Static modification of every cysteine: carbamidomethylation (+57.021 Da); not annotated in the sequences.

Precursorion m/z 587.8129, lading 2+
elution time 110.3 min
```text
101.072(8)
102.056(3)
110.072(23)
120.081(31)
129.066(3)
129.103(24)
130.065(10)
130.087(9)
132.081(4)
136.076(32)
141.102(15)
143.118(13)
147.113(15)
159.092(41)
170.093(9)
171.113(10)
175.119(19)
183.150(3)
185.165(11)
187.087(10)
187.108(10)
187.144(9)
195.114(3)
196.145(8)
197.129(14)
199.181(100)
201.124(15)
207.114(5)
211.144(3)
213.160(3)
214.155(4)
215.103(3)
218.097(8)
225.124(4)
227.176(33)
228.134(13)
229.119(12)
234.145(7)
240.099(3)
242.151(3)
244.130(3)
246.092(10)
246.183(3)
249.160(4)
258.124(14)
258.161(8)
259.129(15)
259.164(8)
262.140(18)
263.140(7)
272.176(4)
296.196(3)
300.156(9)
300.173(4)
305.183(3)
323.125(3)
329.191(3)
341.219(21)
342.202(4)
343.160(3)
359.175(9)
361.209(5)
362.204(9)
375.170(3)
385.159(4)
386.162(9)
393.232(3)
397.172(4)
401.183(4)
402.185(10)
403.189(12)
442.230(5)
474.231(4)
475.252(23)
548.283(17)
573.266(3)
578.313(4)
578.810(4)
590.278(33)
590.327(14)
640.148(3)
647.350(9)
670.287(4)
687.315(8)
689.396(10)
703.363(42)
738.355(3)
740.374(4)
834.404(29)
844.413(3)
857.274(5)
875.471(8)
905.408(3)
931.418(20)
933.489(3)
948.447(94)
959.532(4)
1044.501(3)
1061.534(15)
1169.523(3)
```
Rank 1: LLNMLDNVDK [99%]
Modifications: none; Chemical formula: C50H87N13O17S; Calculated monoisotopic mass: 1173.6064 Da; Mass error: +4.2 ppm; Matched intensity: 50%; Species: Homo sapiens
Fragment matches: {"y1-18": 129.10, "y1-17": 130.09, "y1": 147.11, "internal VD-28": 187.11, "a2": 199.18, "internal LD-28": 201.12, "internal VD": 215.10, "internal NM-28": 218.10, "b2": 227.18, "internal LN": 228.13, "internal LD": 229.12, "y2-18": 244.13, "internal NM": 246.09, "y2": 262.14, "b3": 341.22, "internal LDN": 343.16, "internal LNM": 359.18, "y3": 361.21, "internal LDNV": 442.23, "y4": 475.25, "precursor-18^2": 578.81, "y5": 590.28, "y6": 703.36, "y7": 834.40, "y8-17": 931.42, "y8": 948.45, "y9-17": 1044.50, "y9": 1061.53}

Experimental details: Derived from Homo sapiens. Sample conditions: material: stimulated saliva; extract: LysC and trypsin digest; method: nano-LC C18 reversed phase, Q Exactive HF, top12 DDA HCD. For these spectra the fragmentation method was HCD.